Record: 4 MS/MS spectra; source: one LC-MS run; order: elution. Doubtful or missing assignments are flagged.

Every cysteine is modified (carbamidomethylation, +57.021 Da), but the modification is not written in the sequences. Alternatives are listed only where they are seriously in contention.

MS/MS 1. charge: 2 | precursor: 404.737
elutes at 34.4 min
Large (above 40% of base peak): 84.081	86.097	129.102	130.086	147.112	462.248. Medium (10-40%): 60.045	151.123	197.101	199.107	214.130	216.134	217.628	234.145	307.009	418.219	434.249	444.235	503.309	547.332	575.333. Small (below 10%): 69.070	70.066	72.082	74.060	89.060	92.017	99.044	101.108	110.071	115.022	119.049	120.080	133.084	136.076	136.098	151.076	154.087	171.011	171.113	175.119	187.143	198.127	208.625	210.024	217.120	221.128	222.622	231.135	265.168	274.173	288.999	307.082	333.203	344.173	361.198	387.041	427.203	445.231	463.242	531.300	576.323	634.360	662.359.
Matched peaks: 147.11 is y1; 234.15 is y2; 214.13 is b2; 361.20 is b3; 462.25 is b4; 575.33 is b5; 662.36 is b6; 129.10 is y1-H2O; 130.09 is y1-NH3; 216.13 is y2-H2O; 217.12 is y2-NH3; 197.10 is b2-NH3; 344.17 is b3-NH3; 444.24 is b4-H2O; 222.62 is b4-H2O²⁺; 333.20 is a3; 434.25 is a4; 547.33 is a5; 60.05 is imm(S); 74.06 is imm(T); 84.08 is imm(K-NH3); 86.10 is imm(L/I); 101.11 is imm(K); 120.08 is imm(F)
Potential peptides:
1. GRFTISK 0.70
Precursor neutral mass: 807.459 Da

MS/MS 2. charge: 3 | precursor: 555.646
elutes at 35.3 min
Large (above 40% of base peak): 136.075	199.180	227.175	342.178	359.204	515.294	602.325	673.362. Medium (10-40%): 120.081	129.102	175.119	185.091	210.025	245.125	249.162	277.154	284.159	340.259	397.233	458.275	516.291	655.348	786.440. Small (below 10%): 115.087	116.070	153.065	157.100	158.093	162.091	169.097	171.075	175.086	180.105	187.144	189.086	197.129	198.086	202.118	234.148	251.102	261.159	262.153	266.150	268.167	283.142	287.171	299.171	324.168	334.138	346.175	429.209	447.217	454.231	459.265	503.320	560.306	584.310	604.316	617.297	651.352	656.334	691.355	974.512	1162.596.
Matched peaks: 175.12 is y1; 262.15 is y2; 359.20 is y3; 180.11 is y3²⁺; 458.28 is y4; 515.29 is y5; 602.33 is y6; 673.36 is y7; 786.44 is y8; 974.51 is y10; 1162.60 is y12; 227.18 is b2; 340.26 is b3; 503.32 is b4; 158.09 is y1-NH3; 245.13 is y2-NH3; 342.18 is y3-NH3; 584.31 is y6-H2O; 655.35 is y7-H2O; 656.33 is y7-NH3; 199.18 is a2; 171.08 is int ST-H2O; 185.09 is int PS; 189.09 is int ST; 197.13 is int VP; 249.16 is int IY-CO; 251.10 is int YS; 266.15 is int VPS-H2O; 277.15 is int IY; 284.16 is int VPS; 136.08 is imm(Y)
Potential peptides:
1. LLIYSTSTLASGVPSR 0.75
Precursor neutral mass: 1663.916 Da

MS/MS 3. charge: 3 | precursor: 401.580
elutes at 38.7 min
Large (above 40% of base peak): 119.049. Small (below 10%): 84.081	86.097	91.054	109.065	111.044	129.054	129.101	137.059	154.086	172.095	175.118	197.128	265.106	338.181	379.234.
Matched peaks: nothing assigned
Potential peptides: no peptide assigned
Precursor neutral mass: 1201.718 Da

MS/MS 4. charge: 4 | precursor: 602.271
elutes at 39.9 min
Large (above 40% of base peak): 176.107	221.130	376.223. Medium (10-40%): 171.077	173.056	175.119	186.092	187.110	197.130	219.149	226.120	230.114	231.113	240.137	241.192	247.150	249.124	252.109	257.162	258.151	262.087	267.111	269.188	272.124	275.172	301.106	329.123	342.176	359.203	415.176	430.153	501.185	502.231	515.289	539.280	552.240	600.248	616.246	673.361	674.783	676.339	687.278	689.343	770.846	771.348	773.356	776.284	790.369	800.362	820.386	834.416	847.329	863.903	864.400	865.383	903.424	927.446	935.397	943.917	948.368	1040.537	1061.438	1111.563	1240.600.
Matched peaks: 275.17 is y2; 376.22 is y3; 539.28 is y4; 676.34 is y5; 226.12 is y5³⁺; 790.37 is y6; 927.45 is y7; 1040.54 is y8; 1111.56 is y9; 1240.60 is y10; 689.34 is y11²⁺; 770.85 is y12²⁺; 820.39 is y13²⁺; 863.90 is y14²⁺; 943.92 is y15²⁺; 173.06 is b2; 272.12 is b3; 257.16 is y2-H2O; 773.36 is y6-NH3; 935.40 is y15-NH3²⁺; 502.23 is b5-H2O; 415.18 is int NHY; 771.35 is y12²⁺+i; 864.40 is y14²⁺+i
Potential peptides:
1. GDVFTCSVM(+31.99)HEALHNHYTQK 0.90
Precursor neutral mass: 2405.055 Da

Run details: Sample organism: Mus musculus. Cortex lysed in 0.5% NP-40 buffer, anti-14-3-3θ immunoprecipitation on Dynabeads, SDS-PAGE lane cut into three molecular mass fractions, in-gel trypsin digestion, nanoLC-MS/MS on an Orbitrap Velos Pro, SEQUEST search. Recorded for this sample: material: cerebral cortex; genotype: 14-3-3θ S232D knock-in; sex: male; time: 3 months of age; extract: anti-14-3-3θ immunoprecipitation. The peptides come from proteins digested with trypsin. Tandem mass spectra were obtained on LTQ Orbitrap Velos by means of HCD fragmentation.